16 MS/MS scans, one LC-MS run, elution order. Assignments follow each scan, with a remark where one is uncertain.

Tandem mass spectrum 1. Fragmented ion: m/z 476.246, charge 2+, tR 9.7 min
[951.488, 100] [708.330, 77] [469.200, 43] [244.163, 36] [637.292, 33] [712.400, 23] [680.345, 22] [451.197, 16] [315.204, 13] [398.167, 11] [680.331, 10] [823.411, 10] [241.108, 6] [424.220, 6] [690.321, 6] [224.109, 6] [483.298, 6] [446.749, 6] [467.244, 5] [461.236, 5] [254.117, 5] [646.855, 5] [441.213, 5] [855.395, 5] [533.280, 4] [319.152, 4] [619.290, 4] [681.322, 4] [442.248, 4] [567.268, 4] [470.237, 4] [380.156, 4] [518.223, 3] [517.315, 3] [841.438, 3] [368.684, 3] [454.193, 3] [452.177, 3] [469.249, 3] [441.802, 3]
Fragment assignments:
244.163 → y2 +PK
315.204 → y3 +A
483.298 → y5 +PA
712.400 → y8 +ASA
398.167 → b4
469.200 → b5 +A
637.292 → b7 +PA
708.330 → b8 +A
380.156 → b4-H2O
451.197 → b5-H2O
452.177 → b5-NH3
619.290 → b7-H2O
690.321 → b8-H2O
680.331 → a8
467.244 → prec-H2O(2+)
951.488 → prec
Ranking: {"QE(-h2o)ASAPAAPK": "75%"}

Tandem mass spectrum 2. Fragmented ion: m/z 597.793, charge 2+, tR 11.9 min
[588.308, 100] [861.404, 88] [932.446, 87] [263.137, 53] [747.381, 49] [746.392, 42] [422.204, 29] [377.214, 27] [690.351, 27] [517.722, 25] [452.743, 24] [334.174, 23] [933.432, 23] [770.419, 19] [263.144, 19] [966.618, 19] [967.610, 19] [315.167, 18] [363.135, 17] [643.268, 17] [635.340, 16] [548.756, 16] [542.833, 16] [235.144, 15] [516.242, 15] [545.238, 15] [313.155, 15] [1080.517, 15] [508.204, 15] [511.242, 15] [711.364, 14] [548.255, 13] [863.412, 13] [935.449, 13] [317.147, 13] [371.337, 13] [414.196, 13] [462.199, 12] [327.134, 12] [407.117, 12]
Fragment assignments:
377.214 → y3 +TTR
588.308 → y5 +PN
746.392 → y7 +GT
861.404 → y8 +D
932.446 → y9 +A
548.255 → y10(2+) +Y
263.137 → b2 +VY
334.174 → b3 +A
422.204 → y8-H2O(2+)
235.144 → a2
317.147 → internal-NTT
414.196 → internal-TPNT
548.756 → y10(2+) iso1
Ranking: {"VYADGTPNTTR": "99%"}

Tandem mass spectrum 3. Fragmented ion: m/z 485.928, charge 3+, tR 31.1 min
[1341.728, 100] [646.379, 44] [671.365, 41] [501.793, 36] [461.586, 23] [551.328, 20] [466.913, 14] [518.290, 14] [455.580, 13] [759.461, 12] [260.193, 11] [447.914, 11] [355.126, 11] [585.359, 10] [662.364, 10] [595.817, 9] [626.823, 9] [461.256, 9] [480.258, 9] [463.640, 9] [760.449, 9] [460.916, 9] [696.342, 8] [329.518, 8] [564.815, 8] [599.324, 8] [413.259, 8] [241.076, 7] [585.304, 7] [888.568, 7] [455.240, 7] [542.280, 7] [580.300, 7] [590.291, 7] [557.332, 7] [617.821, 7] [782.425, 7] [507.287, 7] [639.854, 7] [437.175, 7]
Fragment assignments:
260.193 → y2 +LK
518.290 → y4 +EE
646.379 → y5 +K
759.461 → y6 +L
501.793 → y8(2+) +DK
551.328 → y9(2+) +V
1341.728 → y11 +Q(-nh3)E
671.365 → y11(2+)
447.914 → y11(3+)
355.126 → b4
662.364 → y11-H2O(2+)
437.175 → b5-NH3
590.291 → b11-NH3(2+)
480.258 → prec-NH3(3+)
Ranking: {"GGQ(-nh3)EVDKLKEELK": "75%"}

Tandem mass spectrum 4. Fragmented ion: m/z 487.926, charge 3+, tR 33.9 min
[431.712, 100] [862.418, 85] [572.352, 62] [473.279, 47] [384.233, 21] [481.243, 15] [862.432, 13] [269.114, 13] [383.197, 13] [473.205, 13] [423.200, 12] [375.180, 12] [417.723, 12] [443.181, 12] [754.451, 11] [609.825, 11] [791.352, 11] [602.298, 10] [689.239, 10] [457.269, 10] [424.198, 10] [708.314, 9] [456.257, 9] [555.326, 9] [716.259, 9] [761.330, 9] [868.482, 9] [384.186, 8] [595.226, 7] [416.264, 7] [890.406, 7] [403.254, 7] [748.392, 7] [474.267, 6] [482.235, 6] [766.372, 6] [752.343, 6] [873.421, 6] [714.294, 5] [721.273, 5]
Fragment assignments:
473.279 → y4
572.352 → y5 +V
754.451 → y7 +T(-h2o)V
708.314 → b6
791.352 → b7 +T(-h2o)
890.406 → b8 +V
384.233 → y3-H2O
456.257 → y4-NH3
555.326 → y5-NH3
862.418 → a8
Ranking: {"IMHPDNT(-h2o)VVAQVR": "40%"}

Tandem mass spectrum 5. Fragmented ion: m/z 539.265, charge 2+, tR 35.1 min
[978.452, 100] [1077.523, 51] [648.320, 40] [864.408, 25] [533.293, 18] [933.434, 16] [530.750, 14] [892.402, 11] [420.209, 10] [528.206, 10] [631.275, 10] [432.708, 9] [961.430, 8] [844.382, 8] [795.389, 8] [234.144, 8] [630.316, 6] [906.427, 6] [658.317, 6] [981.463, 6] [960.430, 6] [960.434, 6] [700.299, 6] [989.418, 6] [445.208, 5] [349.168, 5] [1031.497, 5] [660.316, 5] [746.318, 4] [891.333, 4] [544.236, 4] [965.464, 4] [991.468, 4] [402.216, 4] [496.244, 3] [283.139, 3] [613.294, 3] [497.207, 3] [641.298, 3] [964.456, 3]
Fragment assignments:
234.144 → y2 +SK
349.168 → y3 +D
420.209 → y4 +A
533.293 → y5 +L
648.320 → y6 +D
795.389 → y7 +F
864.408 → y8 +S(-h2o)
432.708 → y8(2+)
978.452 → y9 +N
283.139 → b3 +VNS(-h2o)
658.317 → b6 +FDL
844.382 → b8 +AD
630.316 → y6-H2O
960.434 → y9-H2O
961.430 → y9-NH3
528.206 → b5-NH3
641.298 → b6-NH3
530.750 → prec-NH3(2+)
1077.523 → prec
445.208 → internal-S(-h2o)FDL
Ranking: {"VNS(-h2o)FDLADSK": "90%"}

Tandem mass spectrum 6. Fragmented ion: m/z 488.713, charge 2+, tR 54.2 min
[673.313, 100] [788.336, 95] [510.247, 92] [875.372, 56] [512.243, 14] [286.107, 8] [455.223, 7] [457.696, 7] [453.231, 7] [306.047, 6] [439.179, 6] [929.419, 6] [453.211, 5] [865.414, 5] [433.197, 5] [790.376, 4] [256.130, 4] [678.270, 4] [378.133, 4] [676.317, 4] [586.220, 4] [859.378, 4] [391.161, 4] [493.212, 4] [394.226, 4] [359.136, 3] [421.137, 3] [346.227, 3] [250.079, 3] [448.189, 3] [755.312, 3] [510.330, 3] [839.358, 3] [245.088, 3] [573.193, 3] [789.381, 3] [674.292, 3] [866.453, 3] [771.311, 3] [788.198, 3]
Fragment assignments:
453.231 → y3 +MFR
510.247 → y4 +G
673.313 → y5 +Y
788.336 → y6 +D
875.372 → y7 +S
771.311 → y6-NH3
286.107 → b3-H2O
Ranking: {"TSDYGMFR": "99%"}

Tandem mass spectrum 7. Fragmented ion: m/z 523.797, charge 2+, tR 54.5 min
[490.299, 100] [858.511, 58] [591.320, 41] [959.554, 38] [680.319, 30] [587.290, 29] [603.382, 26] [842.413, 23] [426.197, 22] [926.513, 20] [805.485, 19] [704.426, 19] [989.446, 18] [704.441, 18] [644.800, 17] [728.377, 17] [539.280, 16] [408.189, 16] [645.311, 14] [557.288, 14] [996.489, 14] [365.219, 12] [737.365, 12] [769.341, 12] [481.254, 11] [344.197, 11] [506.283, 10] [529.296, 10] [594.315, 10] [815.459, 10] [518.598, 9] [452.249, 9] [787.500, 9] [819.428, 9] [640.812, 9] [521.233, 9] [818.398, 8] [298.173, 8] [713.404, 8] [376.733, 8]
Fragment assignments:
490.299 → y4
603.382 → y5 +I
704.441 → y6 +T
858.511 → y8 +AT(-h2o)
959.554 → y9 +T
557.288 → b6
426.197 → b5-H2O
539.280 → b6-H2O
529.296 → a6
298.173 → internal-T(-h2o)TI
344.197 → internal-PFV
Ranking: {"STAT(-h2o)TIPFVK": "35%", "ST(-h2o)ATTIPFVK": "25%", "S(-h2o)TATTIPFVK": "10%"}
Too few site-determining ions to place the modification firmly.

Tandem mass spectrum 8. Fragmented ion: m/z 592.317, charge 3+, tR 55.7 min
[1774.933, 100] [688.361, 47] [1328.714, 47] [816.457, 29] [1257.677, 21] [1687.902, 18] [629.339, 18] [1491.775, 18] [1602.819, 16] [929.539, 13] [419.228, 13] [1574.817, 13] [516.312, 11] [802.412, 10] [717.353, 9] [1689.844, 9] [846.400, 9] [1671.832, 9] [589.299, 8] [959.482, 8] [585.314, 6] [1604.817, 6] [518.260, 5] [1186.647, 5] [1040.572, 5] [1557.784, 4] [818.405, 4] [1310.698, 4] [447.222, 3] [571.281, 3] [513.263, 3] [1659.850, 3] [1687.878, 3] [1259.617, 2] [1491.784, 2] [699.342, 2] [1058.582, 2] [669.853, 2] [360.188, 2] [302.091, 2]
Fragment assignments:
516.312 → y4
688.361 → y6 +GD
816.457 → y7 +K
929.539 → y8 +L
1058.582 → y9 +E
1186.647 → y10 +Q
1257.677 → y11 +A
629.339 → y11(2+)
1328.714 → y12 +A
1491.784 → y13 +Y
1574.817 → y14 +T(-h2o)
1687.902 → y15 +L
447.222 → b4
518.260 → b5 +A
589.299 → b6 +A
717.353 → b7 +Q
846.400 → b8 +E
959.482 → b9 +L
1259.617 → b12 +KGD
1040.572 → y9-H2O
585.314 → y10-NH3(2+)
1310.698 → y12-H2O
1557.784 → y14-NH3
571.281 → b6-H2O
699.342 → b7-H2O
419.228 → a4
818.405 → a8
1774.933 → prec
360.188 → internal-LT(-h2o)Y
Ranking: {"SLT(-h2o)YAAQELKGDELVR": "75%", "S(-h2o)LTYAAQELKGDELVR": "15%"}
Too few site-determining ions to place the modification firmly.

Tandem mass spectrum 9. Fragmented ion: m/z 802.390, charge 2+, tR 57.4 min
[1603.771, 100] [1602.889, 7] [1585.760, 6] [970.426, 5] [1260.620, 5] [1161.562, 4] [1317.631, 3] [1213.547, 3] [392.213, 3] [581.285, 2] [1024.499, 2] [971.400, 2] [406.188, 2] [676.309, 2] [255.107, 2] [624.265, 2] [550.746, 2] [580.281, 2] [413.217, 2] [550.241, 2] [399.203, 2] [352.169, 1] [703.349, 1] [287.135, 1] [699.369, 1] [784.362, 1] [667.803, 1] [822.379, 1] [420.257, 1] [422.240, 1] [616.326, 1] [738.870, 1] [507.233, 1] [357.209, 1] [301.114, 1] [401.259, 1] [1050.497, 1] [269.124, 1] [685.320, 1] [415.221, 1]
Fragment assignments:
392.213 → y4
1024.499 → y9
1161.562 → y10 +H
581.285 → y10(2+)
1260.620 → y11 +V
1317.631 → y12 +G
287.135 → b4
580.281 → b7 +GVH
550.241 → b11(2+)
616.326 → y6-NH3
269.124 → b4-H2O
1603.771 → prec
550.746 → b11(2+) iso1
Ranking: {"AGASGVHFEDQLSSAK": "90%"}

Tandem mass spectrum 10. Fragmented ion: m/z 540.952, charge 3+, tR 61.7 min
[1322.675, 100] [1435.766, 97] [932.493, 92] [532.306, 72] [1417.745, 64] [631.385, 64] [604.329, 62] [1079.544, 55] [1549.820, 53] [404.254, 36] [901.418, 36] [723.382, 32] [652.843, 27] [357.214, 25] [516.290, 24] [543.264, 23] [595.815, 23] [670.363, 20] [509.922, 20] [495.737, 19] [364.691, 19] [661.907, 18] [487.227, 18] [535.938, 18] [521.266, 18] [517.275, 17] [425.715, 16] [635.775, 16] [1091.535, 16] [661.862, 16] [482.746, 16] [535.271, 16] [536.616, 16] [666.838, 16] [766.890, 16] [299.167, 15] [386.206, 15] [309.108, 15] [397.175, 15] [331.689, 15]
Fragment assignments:
404.254 → y4
532.306 → y5 +Q
631.385 → y6 +V
932.493 → y9 +MT(-h2o)S
1079.544 → y10 +F
604.329 → y11(2+) +K
1322.675 → y12 +D
1435.766 → y13 +L
1549.820 → y14 +N
517.275 → y14(3+)
299.167 → b3 +ANL
495.737 → b9(2+)
595.815 → y11-NH3(2+)
652.843 → y12-H2O(2+)
1417.745 → y13-H2O
766.890 → y14-NH3(2+)
397.175 → b4-NH3
487.227 → b9-NH3(2+)
535.271 → prec-NH3(3+)
357.214 → internal-LDK
386.206 → internal-QGSI
Ranking: {"ANLDKFMT(-h2o)SVQGSIK": "55%", "ANLDKFMTS(-h2o)VQGSIK": "35%"}
Too few site-determining ions to place the modification firmly.

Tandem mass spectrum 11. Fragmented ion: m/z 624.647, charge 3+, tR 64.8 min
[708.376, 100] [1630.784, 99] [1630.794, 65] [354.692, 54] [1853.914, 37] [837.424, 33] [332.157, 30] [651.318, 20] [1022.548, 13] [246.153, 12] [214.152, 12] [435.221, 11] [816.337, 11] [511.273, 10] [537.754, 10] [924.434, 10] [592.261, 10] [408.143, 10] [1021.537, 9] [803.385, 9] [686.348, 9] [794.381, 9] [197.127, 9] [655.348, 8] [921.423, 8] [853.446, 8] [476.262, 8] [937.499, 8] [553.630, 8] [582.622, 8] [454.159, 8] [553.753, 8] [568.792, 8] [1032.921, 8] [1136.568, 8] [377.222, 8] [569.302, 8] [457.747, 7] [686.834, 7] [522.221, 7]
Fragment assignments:
246.153 → y2 +AR
708.376 → y6
354.692 → y6(2+)
837.424 → y7 +E
1021.537 → y9 +AL
511.273 → y9(2+)
1136.568 → y10 +D
568.792 → y10(2+)
1630.784 → y14
214.152 → a2
332.157 → internal-PYA
Ranking: {"QLPYAYDALEPHIDAR": "90%"}

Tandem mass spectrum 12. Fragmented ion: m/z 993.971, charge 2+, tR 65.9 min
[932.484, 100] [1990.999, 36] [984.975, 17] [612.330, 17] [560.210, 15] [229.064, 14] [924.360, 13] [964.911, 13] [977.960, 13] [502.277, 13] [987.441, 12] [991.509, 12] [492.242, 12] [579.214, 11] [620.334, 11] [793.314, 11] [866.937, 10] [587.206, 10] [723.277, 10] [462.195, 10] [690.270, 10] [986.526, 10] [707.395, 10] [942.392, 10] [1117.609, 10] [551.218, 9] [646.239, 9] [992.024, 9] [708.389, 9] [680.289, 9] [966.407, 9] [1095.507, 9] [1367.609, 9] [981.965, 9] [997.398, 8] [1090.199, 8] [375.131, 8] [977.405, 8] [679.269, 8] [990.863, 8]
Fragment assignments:
620.334 → y5
932.484 → y8 +PQS
375.131 → b3 +MNE
560.210 → b5 +GQ
229.064 → b2-NH3
924.360 → b8-NH3
984.975 → prec-NH3(2+)
462.195 → internal-EGQF
Ranking: {"MNEGQFYALPQSPQTFK at M+1": "30%"}

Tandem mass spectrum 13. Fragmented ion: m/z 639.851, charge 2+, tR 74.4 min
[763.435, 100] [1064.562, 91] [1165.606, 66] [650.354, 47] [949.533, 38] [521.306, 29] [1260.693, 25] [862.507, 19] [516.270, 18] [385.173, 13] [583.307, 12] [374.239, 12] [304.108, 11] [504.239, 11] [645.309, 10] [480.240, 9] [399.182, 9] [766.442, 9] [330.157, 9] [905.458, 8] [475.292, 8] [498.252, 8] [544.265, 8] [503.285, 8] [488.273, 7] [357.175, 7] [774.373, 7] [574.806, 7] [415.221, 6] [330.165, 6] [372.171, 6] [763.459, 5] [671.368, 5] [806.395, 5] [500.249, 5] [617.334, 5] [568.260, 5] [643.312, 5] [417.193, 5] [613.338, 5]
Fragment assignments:
374.239 → y3 +LNK
521.306 → y4 +F
650.354 → y5 +E
763.435 → y6 +L
862.507 → y7 +V
949.533 → y8 +S
1064.562 → y9 +D
1165.606 → y10 +T
583.307 → y10(2+)
330.165 → b3 +ITD
417.193 → b4 +S
516.270 → b5 +V
905.458 → b8 +LEF
399.182 → b4-H2O
498.252 → b5-H2O
488.273 → a5
503.285 → internal-LEFL
Ranking: {"ITDSVLEFLNK": "99%"}

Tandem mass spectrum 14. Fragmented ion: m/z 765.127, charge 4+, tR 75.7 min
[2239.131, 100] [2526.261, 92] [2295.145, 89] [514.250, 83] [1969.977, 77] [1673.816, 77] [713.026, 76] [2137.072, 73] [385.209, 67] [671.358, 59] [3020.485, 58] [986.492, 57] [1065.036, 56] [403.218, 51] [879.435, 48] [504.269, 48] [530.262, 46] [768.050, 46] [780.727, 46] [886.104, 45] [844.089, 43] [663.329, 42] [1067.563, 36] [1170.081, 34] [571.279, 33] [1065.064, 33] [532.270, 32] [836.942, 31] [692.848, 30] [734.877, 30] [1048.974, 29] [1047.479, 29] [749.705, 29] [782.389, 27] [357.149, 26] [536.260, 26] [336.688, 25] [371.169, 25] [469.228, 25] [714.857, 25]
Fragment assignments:
671.358 → y5
1067.563 → y9
2137.072 → y18
713.026 → y18(3+)
1170.081 → y20(2+) +TT
403.218 → b4
532.270 → b5 +E
385.209 → b4-H2O
514.250 → b5-H2O
504.269 → a5
530.262 → internal-TLEW
Ranking: {"STTLEWTTPVEHIHGNWPGEIPHVYR at M+1": "25%", "STTLEWTTPVEHIHGN(deam)WPGEIPHVYR": "20%"}
The 1 Da shift has two readings: isotope or deamidation.

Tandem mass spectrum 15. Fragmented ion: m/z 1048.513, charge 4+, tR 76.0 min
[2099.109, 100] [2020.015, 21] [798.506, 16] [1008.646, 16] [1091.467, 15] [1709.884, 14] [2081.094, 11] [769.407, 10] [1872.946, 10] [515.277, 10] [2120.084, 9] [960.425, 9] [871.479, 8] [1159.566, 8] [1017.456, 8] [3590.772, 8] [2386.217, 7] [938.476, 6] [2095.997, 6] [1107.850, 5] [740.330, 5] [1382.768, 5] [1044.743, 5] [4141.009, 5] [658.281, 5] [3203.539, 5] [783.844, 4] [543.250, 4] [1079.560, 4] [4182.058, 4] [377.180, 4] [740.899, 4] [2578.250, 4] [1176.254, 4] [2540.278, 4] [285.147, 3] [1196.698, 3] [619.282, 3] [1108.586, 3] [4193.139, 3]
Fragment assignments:
740.899 → y14(2+)
769.407 → y15(2+) +G
1709.884 → y17 +TA
1872.946 → y18 +Y
2020.015 → y19 +F
2578.250 → y24
1159.566 → y33(3+)
871.479 → b9
Ranking: {"NGLVSMLGVTN(deam)GNLNQSNEEVFYTAGPNTNTTHSPSILAK": "25%", "NGLVSMLGVTNGNLNQSNEEVFYTAGPNTNTTHSPSILAK at M+1": "20%", "NGLVSMLGVTNGN(deam)LNQSNEEVFYTAGPNTNTTHSPSILAK": "5%"}

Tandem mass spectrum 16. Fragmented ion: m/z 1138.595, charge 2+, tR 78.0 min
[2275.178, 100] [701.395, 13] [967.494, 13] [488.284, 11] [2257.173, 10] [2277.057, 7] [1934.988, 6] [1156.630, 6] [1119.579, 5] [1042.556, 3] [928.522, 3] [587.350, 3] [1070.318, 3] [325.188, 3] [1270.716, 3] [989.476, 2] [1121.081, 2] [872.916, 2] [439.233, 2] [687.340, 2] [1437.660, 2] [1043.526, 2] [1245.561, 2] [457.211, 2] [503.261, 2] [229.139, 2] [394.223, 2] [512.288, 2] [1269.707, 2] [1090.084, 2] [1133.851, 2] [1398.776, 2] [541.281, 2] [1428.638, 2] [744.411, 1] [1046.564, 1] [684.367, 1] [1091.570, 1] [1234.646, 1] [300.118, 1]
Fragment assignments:
488.284 → y5
587.350 → y6 +V
701.395 → y7 +N
928.522 → y9 +NI
1156.630 → y11 +ID
1269.707 → y12 +L
1398.776 → y13 +Q(deam)
684.367 → y7-NH3
989.476 → b10-H2O
1270.716 → y12 iso1
Ranking: {"VAGVTESSFQ(deam)LIDNINVGGQVK": "50%", "VAGVTESSFQLIDNINVGGQVK at M+1": "30%"}

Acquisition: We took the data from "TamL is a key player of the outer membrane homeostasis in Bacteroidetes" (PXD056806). The sample was prepared from Flavobacterium johnsoniae. The sample: medium: CYE medium. The sample was digested using trypsin. Note that the instrument was timsTOF Pro.